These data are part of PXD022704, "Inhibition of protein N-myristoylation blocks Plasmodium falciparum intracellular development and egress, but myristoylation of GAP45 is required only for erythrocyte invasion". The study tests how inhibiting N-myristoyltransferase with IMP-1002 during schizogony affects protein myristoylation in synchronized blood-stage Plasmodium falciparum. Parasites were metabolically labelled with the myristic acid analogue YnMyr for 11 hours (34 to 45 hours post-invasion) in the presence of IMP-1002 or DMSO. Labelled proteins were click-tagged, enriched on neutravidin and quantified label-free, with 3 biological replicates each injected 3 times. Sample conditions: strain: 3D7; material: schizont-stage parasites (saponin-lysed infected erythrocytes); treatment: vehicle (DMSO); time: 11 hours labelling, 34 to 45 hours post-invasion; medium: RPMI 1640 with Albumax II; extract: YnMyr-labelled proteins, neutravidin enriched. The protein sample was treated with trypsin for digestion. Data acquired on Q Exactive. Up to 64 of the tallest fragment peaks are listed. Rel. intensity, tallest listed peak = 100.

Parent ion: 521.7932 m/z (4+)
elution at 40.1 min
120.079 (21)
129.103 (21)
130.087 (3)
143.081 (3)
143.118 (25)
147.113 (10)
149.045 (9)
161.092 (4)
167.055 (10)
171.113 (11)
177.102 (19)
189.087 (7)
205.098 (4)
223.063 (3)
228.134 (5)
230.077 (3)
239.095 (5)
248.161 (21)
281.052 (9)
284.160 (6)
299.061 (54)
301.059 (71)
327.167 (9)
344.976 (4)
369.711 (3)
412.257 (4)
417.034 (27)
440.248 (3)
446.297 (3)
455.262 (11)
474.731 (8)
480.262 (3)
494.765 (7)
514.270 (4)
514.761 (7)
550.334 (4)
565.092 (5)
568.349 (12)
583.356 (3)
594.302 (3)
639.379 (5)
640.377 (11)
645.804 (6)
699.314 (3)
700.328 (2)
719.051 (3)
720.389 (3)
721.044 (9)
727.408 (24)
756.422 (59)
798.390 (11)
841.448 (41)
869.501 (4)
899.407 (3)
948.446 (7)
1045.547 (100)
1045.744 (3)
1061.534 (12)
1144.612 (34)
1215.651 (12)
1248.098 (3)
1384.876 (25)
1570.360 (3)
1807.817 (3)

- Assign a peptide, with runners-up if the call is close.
  STIKPATGIAVGFNSGHVVTK
Chance of being right: 99%

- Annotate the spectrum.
  120.079 is Imm-F | 129.103 is y1-H2O | 130.087 is y1-NH3 | 143.118 is int. GI-CO | 147.113 is y1 | 161.092 is a2 | 171.113 is int. GI | 177.102 is int. GF-CO | 189.087 is b2 | 205.098 is int. GF | 228.134 is int. AVG | 248.161 is y2 | 284.160 is b3-H2O | 327.167 is int. PATG | 369.711 is b8-H2O^2 | 412.257 is b4-H2O | 440.248 is int. PATGI | 446.297 is y4 | 494.765 is y9^2 | 514.270 is y10-H2O^2 | 514.761 is y10-NH3^2 | 583.356 is y5 | 640.377 is y6 | 727.408 is y7 | 756.422 is b8 | 841.448 is y8 | 869.501 is b9 | 1045.547 is y10 | 1144.612 is y11 | 1215.651 is y12

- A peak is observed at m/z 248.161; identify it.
  The ion y2 gives the peak at m/z 248.161; it corresponds to the last 2 residues (TK), charge 1+.

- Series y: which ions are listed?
  y1, y2, y4, y5, y6, y7, y8, y9, y10, y11 and y12.

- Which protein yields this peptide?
  60S ribosomal protein L36 (PF3D7_1109900, Q8I713), residues 5 to 25.

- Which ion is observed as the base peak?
  The identity of the m/z 1045.547 peak is y10: the last 10 residues (GFNSGHVVTK), charge 1+.